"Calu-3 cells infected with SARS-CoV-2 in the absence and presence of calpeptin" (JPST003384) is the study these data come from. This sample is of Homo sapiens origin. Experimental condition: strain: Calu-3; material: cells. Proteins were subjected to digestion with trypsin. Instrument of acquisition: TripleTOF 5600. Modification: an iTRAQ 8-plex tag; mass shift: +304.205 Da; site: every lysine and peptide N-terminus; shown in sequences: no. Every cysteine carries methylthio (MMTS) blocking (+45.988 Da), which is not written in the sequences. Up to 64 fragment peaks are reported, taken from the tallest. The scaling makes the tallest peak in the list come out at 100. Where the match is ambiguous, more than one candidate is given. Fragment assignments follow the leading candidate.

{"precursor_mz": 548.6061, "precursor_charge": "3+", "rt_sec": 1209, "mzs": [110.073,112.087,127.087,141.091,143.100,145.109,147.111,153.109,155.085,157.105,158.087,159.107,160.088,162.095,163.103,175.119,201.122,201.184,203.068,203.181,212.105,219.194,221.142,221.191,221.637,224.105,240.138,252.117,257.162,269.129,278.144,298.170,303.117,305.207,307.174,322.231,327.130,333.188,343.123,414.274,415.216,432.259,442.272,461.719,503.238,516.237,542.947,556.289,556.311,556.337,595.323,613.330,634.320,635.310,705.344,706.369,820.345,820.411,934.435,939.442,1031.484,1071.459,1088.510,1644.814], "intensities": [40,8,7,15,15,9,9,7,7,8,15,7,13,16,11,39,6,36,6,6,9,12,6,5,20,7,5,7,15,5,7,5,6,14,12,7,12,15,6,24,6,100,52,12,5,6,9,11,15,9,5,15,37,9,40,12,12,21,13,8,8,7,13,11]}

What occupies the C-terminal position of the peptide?
R, arginine.

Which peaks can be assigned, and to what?
175.12 [y1] | 432.26 [y4] | 634.32 [y6] | 705.34 [y7] | 934.44 [y9] | 1031.48 [y10] | 516.24 [y10++] | 1088.51 [y11] | 442.27 [b1] | 221.64 [b1++] | 556.31 [b2] | 613.33 [b3] | 307.17 [b3++] | 939.44 [b6] | 257.16 [y2-NH3] | 1071.46 [y11-NH3] | 595.32 [b3-H2O] | 298.17 [b3-H2O++] | 461.72 [b6-NH3++] | 414.27 [a1] | 201.12 [internal TV] | 203.07 [internal SD] | 327.13 [internal PND] | 110.07 [immonium H] | 112.09 [immonium R-NH3]

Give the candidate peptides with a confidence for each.
HNGPNDASDGTVR [99%]

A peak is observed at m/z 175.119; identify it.
The peak at m/z 175.119 is the ion y1, which here means the last residue (R), charge 1+.

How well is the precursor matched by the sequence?
By calculation the m/z is 548.6061, which means an error of -0.1 ppm.

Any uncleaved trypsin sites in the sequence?
No.

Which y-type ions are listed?
y1, y4, y6, y7, y9, y10 and y11.